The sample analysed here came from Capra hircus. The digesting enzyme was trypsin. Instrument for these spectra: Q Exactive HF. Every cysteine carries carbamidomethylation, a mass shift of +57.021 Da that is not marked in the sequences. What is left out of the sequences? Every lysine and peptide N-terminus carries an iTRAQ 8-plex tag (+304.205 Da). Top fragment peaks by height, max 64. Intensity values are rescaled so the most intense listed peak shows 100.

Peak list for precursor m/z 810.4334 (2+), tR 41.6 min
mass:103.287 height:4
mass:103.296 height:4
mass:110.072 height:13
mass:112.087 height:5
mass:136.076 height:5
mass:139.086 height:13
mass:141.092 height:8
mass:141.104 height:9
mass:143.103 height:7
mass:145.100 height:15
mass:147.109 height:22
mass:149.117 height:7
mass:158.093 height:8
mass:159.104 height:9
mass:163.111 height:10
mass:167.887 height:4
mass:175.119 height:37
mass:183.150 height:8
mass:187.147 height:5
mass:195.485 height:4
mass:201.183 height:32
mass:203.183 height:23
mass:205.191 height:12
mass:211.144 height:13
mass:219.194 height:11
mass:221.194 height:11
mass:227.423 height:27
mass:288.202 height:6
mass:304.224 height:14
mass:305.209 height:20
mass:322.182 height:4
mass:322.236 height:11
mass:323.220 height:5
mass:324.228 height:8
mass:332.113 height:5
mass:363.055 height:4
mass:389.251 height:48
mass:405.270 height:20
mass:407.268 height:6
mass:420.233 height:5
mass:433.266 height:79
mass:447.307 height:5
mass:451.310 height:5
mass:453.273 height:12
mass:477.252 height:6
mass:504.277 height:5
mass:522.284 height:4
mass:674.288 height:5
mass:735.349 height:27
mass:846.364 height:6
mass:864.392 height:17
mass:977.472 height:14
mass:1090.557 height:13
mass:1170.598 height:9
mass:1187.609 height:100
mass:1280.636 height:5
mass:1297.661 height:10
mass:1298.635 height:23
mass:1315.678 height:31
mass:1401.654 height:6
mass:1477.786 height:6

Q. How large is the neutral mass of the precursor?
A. 1618.852 Da. Working: subtract the proton mass 1.00728 from the m/z, then multiply by 2.

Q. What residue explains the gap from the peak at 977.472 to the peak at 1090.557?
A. The two peaks differ by 113.085; this matches leucine or isoleucine (L/I), residue mass 113.084.

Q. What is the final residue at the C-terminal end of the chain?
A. Arginine [R].

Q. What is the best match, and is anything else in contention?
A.
* QPLLEACDTLR (0.99)

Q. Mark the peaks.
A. y(1) 175.119; y(2) 288.202; y(3) 389.251; y(4) 504.277; y(6) 735.349; y(7) 864.392; y(8) 977.472; y(9) 1090.557; y(10) 1187.609; b(1) 433.266; y(1)-NH3 158.093; int. PL-CO 183.150; int. PL 211.144; int. PLL 324.228; int. PLLE 453.273; imm R-NH3 112.087

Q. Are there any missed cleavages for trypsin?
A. No site was missed.

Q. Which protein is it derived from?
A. tRNA synthetases class I catalytic domain-containing protein (A0A8C2NWR4), residues 595 to 605; the same sequence is also encoded elsewhere (other genes: 1).

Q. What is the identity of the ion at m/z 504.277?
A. m/z 504.277 corresponds to y(4), i.e. the last 4 residues (DTLR), charge 1+.